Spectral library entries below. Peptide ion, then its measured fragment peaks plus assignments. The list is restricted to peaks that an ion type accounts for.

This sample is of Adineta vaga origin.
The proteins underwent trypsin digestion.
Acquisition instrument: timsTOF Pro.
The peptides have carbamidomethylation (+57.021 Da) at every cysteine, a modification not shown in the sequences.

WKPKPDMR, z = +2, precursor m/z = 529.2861
298.156: 1271 <b2-17>; 306.160: 1302 <y2>
315.181: 494 <b2>; 372.193: 254 <y6^2>
436.249: 460 <y7^2>; 438.236: 165 <int. PKPD>
501.216: 251 <y4-17>; 518.241: 1265 <y4>
646.337: 541 <y5>; 725.380: 140 <y6-18>
726.370: 335 <y6-17>; 743.387: 9999 <y6>
752.405: 375 <b6>; 871.481: 213 <y7>
ID confidence: 0.99